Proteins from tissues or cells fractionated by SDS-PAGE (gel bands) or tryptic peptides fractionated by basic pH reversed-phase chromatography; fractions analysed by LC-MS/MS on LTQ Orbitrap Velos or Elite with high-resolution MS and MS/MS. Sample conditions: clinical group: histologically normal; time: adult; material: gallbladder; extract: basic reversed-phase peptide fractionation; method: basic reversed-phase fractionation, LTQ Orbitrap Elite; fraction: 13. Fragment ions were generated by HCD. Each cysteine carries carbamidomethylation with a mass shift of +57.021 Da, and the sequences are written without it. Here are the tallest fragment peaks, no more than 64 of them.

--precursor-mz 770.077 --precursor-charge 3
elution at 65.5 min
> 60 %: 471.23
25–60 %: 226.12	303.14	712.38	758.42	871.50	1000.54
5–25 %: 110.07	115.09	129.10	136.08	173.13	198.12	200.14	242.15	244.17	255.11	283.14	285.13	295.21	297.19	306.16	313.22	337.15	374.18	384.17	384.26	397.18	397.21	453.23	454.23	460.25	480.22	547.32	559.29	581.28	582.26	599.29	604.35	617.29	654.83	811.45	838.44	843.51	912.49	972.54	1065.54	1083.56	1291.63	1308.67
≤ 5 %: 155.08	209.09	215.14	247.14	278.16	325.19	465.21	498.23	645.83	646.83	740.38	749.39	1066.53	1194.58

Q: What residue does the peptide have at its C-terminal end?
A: Phenylalanine, written F.

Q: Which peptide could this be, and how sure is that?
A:
1. KAIAYGPGIEPQGNTVLQPAHF (prob. 99%)

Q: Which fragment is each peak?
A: 110.07 -> imm H, 136.08 -> imm Y, 155.08 -> int(GP), 198.12 -> int(PQ-CO), 200.14 -> b2, 226.12 -> int(PQ), 242.15 -> int(LQ), 283.14 -> int(PQG), 285.13 -> y2-H2O, 295.21 -> b3-H2O, 303.14 -> y2, 306.16 -> int(PAH), 313.22 -> b3, 325.19 -> int(GPGI), 374.18 -> y3, 384.26 -> b4, 397.18 -> int(PQGN), 397.21 -> int(PGIE), 453.23 -> y4-H2O, 471.23 -> y4, 498.23 -> int(PQGNT), 547.32 -> b5, 582.26 -> y5-NH3, 599.29 -> y5, 604.35 -> b6, 645.83 -> y12-H2O++, 654.83 -> y12++, 712.38 -> y6, 740.38 -> b15-H2O++, 749.39 -> b15++, 758.42 -> b8, 811.45 -> y7, 843.51 -> a9, 871.50 -> b9, 912.49 -> y8, 972.54 -> a10, 1000.54 -> b10, 1066.53 -> y10-NH3, 1083.56 -> y10, 1291.63 -> y12-NH3, 1308.67 -> y12

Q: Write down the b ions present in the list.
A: b2, b3, b4, b5, b6, b8, b9, b10 and b15.

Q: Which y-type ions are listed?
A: y2, y3, y4, y5, y6, y7, y8, y10 and y12.

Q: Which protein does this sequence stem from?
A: Filamin-C (FLNC, Q14315), residues 277 to 298.